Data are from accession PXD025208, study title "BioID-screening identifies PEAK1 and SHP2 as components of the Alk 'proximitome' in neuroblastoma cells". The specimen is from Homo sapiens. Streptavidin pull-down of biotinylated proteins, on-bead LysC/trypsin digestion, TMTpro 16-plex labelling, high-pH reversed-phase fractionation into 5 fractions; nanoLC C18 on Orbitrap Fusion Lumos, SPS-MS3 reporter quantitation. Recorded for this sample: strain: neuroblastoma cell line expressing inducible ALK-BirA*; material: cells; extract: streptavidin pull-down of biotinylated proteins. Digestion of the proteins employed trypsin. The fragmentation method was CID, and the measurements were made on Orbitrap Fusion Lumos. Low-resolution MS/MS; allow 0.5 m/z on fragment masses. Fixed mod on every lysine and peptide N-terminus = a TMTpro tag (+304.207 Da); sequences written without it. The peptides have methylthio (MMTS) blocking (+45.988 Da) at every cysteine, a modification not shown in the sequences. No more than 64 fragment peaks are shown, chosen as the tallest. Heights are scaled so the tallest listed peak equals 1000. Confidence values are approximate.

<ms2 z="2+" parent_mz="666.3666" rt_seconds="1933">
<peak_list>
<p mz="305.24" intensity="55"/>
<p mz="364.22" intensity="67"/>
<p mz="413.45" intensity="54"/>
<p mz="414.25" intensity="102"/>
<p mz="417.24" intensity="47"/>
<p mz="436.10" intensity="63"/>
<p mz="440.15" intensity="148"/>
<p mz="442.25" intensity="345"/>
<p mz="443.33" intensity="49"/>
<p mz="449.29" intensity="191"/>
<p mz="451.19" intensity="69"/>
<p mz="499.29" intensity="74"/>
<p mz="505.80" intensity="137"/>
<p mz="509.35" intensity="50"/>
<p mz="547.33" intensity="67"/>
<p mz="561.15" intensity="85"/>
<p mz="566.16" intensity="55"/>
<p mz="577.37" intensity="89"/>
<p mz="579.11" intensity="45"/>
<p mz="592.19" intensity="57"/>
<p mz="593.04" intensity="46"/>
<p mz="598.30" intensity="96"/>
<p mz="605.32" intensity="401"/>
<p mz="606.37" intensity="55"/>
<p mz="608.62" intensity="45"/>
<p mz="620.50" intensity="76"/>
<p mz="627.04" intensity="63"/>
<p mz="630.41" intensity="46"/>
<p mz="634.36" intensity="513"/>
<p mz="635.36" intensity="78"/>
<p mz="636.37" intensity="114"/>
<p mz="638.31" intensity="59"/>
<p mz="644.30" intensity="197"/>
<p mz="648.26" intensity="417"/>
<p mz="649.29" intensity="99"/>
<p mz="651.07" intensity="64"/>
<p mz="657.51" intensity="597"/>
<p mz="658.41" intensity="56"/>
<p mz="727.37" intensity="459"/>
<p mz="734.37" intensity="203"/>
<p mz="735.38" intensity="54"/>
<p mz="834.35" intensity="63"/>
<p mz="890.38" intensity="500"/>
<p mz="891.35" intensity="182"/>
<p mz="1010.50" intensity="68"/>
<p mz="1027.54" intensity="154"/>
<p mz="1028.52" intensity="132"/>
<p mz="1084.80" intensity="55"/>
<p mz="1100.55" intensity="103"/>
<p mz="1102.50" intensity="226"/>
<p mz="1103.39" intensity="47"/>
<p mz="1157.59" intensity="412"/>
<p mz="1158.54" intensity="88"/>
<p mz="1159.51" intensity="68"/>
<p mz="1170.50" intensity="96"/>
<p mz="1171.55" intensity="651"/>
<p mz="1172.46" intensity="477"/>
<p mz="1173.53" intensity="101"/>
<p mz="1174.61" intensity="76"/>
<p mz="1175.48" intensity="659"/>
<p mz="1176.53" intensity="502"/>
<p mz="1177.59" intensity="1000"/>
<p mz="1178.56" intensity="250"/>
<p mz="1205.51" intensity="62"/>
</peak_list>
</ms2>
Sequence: HGVESTLER
Confidence in the match: 0.99
Modified residues: only the fixed ones; Calculated mass: 1330.7166 Da; Matched intensity: 32%; Backbone bonds with an ion: 6 of 8; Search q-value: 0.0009; Source protein: Eukaryotic translation initiation factor 4 gamma 1 (EIF4G1, Q04637); Protein positions: 1281-1289; Taxon: Homo sapiens; Observed mass: 1330.719 Da; Residues whose order the peaks leave open: S5-T6, L7-E8
What each peak is:
* 417.24 = y3 +LER
* 605.32 = y5 +ST
* 734.37 = y6 +E
* 890.38 = y8 +GV
* 442.25 = b1 +H
* 499.29 = b2 +G
* 598.30 = b3 +V
* 727.37 = b4 +E
* 1157.59 = b8
* 1010.50 = b7-H2O
* 414.25 = a1
* 657.51 = prec-H2O++
* 443.33 = b1 isotope
* 606.37 = y5 isotope
* 735.38 = y6 isotope
* 891.35 = y8 isotope
* 1158.54 = b8 isotope